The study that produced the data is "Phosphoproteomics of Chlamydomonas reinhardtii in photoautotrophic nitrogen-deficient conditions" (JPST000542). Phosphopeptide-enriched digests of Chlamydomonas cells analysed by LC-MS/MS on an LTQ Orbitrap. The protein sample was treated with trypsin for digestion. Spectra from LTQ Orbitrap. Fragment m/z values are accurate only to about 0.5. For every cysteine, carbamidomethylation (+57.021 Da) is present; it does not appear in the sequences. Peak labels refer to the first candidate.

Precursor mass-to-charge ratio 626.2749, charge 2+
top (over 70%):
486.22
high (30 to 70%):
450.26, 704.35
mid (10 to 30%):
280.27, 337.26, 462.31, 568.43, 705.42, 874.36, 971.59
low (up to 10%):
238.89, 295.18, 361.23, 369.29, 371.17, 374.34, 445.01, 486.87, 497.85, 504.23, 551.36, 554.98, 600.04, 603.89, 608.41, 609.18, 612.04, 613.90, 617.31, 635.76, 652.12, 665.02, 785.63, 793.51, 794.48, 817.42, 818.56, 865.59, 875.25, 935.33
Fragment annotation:
486.22 y9(2+)
704.35 y6
450.26 b5-H3PO4
874.36 y8
280.27 b3-H3PO4
705.42 y6 M+1
337.26 b4-H3PO4
971.59 y9
793.51 b8-H3PO4
617.31 precursor-H2O(2+)
817.42 y7
875.25 y8 M+1
361.23 y3
794.48 b8-H3PO4 M+1
295.18 y5-H2O(2+)
818.56 y7 M+1
What it could be: {"S[Phospho]LPGLPMDGER": 0.99}
PTMs: phosphorylation on S1; Formula: C49H83N14O20PS; Calculated mass: 1250.5366 Da; Matched intensity: 67%; Bond coverage: 5 of 10; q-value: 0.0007; Neutral mass: 1250.535 Da; Order taken from the database: S1-L2, P6-D8, G9-R11